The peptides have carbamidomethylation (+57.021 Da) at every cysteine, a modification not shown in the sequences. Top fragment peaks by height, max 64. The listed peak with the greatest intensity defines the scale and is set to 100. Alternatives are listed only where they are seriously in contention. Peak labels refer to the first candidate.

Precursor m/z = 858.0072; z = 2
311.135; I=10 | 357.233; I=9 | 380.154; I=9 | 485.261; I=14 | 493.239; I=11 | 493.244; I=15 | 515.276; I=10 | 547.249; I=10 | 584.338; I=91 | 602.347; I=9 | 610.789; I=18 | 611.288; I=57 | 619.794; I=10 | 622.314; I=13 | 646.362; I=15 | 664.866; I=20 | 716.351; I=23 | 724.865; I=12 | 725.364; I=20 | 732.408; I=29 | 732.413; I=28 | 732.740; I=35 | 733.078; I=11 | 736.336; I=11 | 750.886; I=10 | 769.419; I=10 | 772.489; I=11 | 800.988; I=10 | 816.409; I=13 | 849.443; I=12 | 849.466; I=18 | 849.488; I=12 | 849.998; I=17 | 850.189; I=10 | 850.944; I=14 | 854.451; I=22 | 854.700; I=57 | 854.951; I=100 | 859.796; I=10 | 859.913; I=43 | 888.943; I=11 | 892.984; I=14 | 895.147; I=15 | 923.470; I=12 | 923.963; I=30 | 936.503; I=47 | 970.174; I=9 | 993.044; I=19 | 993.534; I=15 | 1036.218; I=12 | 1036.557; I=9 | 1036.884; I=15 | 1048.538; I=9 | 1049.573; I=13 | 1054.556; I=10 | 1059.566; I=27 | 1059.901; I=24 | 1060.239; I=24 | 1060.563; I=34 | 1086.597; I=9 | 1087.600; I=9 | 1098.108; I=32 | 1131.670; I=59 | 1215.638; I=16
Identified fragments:
m/z 772.489: y8
m/z 1131.670: y11
m/z 800.988: y15(2+)
m/z 584.338: b5
m/z 849.488: prec-17(2+)
Suggested sequence: NKIEVPVYAIGGITLK
Certainty: low
Alternative assignments: none in contention

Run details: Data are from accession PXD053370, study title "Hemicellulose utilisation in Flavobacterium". Sample organism: Flavobacterium sp. F52. Experimental condition: strain: DSM2064 (UW101); material: whole cells; medium: minimal A medium with xyloglucan. Protein cleavage by trypsin. Instrument for these spectra: Orbitrap Fusion.